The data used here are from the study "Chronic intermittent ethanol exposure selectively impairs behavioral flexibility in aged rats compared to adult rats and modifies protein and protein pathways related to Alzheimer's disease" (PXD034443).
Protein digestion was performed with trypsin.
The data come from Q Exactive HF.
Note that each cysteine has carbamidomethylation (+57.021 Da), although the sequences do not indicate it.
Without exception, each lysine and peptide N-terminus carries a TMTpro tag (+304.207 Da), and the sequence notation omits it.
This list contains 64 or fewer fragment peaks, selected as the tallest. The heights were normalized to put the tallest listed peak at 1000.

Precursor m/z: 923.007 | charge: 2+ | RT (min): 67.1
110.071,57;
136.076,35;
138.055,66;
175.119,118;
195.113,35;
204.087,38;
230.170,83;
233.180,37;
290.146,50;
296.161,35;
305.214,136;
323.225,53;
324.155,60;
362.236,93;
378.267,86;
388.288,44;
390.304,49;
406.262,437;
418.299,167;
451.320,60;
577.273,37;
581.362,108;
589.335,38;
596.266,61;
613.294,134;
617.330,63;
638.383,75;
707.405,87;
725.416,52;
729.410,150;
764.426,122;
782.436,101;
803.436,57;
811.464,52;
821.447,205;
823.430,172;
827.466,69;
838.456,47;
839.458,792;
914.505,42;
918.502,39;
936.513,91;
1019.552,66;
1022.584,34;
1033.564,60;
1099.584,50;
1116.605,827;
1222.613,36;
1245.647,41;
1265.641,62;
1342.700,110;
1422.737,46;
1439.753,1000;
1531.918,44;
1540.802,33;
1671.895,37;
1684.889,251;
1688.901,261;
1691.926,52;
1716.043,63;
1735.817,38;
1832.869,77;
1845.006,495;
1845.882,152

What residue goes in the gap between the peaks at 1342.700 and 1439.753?
The gap equals 97.053 and corresponds to proline (P), which has a residue mass of 97.053.

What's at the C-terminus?
R (arginine).

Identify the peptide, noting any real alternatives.
TPPEPPVPLPPEDR
Conf.: near certain, 99%

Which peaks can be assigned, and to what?
mz,ion
175.119,y1
195.113,int. PP
290.146,y2
305.214,cleaved tag
324.155,int. PPE
378.267,a1
406.262,b1
596.266,y5-NH3
613.294,y5
617.330,int. PPEPPV
729.410,b4
823.430,y7
1019.552,y9
1022.584,b7
1099.584,y10-NH3
1116.605,y10
1245.647,y11
1342.700,y12
1422.737,y13-NH3
1439.753,y13
1845.006,precursor

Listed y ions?
y1, y2, y5, y7, y9, y10, y11, y12 and y13.